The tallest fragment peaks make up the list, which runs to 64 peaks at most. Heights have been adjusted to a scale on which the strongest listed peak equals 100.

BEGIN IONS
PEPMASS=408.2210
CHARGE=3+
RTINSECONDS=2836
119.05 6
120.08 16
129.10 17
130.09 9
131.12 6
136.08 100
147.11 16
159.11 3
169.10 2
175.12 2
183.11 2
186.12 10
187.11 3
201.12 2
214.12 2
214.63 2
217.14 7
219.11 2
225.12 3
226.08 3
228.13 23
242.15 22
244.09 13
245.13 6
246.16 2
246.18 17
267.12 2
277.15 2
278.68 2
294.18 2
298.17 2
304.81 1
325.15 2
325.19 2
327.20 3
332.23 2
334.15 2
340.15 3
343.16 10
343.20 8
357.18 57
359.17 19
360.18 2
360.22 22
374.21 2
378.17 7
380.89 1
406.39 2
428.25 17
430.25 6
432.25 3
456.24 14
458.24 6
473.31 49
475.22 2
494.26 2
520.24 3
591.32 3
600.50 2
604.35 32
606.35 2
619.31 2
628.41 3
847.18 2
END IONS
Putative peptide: LQDVYMLNVK (confidence 0.99)
Elemental formula: C55H91N13O16S | Calculated monoisotopic mass: 1221.6427 Da | Bond coverage: 7 of 9 | Organism: Homo sapiens | Observed mass: 1221.641 Da | Order taken from the database: L1-Q2, V4-Y5
Annotated peaks: 147.11: y1 | 246.18: y2 | 360.22: y3 | 473.31: y4 | 604.35: y5 | 242.15: b2 | 357.18: b3 | 619.31: b5 | 129.10: y1-H2O | 130.09: y1-NH3 | 343.20: y3-NH3 | 225.12: b2-NH3 | 340.15: b3-NH3 | 591.32: a5 | 186.12: internal NV-CO | 214.12: internal NV | 217.14: internal ML-CO | 228.13: internal LN | 244.09: internal QD | 245.13: internal ML | 327.20: internal LNV | 343.16: internal QDV | 359.17: internal MLN | 378.17: internal DVY | 458.24: internal MLNV | 136.08: immonium Y

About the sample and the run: organism=Homo sapiens. Proteolysis was carried out with trypsin. The data were collected using HCD fragmentation.